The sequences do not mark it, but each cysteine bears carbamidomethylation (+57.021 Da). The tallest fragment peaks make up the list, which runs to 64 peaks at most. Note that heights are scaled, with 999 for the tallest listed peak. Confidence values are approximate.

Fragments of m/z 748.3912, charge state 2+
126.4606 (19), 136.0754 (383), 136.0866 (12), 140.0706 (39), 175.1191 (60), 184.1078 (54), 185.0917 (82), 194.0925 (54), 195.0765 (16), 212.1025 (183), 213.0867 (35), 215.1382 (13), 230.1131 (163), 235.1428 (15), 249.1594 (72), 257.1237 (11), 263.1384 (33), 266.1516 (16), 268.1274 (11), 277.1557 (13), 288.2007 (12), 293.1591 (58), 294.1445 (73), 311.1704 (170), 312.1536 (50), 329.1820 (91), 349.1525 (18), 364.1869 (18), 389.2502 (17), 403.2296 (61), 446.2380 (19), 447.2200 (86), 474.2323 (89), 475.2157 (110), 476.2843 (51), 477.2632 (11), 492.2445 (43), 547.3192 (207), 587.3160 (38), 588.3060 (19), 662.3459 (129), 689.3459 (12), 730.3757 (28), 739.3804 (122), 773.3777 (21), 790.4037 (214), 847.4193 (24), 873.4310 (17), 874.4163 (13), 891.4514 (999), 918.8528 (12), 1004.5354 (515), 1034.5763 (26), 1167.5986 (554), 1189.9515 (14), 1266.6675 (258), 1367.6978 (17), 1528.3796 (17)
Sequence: QTVYITQDASTIR
Posterior probability: 99%
Close rivals: none found
Elemental formula: C64H106N18O23
Share of listed intensity explained: 85%
Bond coverage: 11 of 12
Source protein: SGNH hydrolase-type esterase domain-containing protein (SMACR_04599, A0A8S9A4D2)
Residues: 70-82
Neutral mass: 1494.768 Da
Order not fixed by the main ion series: Q1-T2
Fragment matches: 136.0754 Y immonium, 175.1191 y1, 212.1025 b2-H2O, 213.0867 b2-NH3, 215.1382 int(IT), 230.1131 b2, 235.1428 int(VY-CO), 249.1594 int(YI-CO), 263.1384 int(VY), 277.1557 int(YI), 288.2007 y2, 311.1704 b3-H2O, 312.1536 b3-NH3, 329.1820 b3, 364.1869 int(TVY), 389.2502 y3, 474.2323 b4-H2O, 475.2157 b4-NH3, 476.2843 y4, 492.2445 b4, 547.3192 y5, 587.3160 b5-H2O, 588.3060 b5-NH3, 662.3459 y6, 689.3459 b6-NH3, 739.3804 prec-H2O^2, 773.3777 y7-NH3, 790.4037 y7, 891.4514 y8, 1004.5354 y9, 1167.5986 y10, 1266.6675 y11

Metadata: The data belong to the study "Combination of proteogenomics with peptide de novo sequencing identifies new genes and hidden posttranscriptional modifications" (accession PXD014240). organism=Sordaria macrospora. Conditions of this sample: strain: R19027 (wild type); genotype: wild type; genome: PRJNA391581; material: mycelium; time: 7 days; medium: BMM liquid medium; method: trypsin digestion, pH 8. Digestion protease: trypsin.